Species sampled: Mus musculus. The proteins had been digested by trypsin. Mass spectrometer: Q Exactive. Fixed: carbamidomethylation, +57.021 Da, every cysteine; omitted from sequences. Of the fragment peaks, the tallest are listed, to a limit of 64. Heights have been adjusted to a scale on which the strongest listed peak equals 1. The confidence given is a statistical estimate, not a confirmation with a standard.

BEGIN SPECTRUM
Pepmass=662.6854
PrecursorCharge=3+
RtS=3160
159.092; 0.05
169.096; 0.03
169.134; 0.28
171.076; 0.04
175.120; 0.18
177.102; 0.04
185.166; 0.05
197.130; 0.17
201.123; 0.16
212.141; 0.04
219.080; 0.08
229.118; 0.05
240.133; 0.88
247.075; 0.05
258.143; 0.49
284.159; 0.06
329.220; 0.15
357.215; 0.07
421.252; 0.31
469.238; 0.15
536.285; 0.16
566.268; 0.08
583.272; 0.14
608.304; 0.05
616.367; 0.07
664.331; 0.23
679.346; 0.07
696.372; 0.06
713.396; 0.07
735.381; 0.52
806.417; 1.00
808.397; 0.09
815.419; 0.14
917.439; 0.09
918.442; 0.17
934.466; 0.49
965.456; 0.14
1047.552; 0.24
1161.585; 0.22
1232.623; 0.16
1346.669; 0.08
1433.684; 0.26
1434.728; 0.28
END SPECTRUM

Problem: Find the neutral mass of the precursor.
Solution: It comes to 1985.034 Da, via (m/z − 1.00728) × 3.

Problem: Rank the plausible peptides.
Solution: GSLVPVSNANLQAAQDFVR
Conf.: very high
Other possibilities: -

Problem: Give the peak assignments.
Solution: 175.120 -> y1, 201.123 -> int. SL, 240.133 -> b3-H2O, 258.143 -> b3, 284.159 -> int. PVS, 357.215 -> b4, 421.252 -> y3, 469.238 -> int. PVSNA, 536.285 -> y4, 608.304 -> y11-NH3^2+, 664.331 -> y5, 735.381 -> y6, 806.417 -> y7, 815.419 -> y15^2+, 917.439 -> y8-NH3, 934.466 -> y8, 1047.552 -> y9, 1161.585 -> y10, 1232.623 -> y11, 1346.669 -> y12, 1433.684 -> y13

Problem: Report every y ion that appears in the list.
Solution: y1, y3, y4, y5, y6, y7, y8, y9, y10, y11, y12, y13 and y15.

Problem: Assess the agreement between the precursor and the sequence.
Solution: Calculation gives m/z 662.6850, hence an error of +0.7 ppm.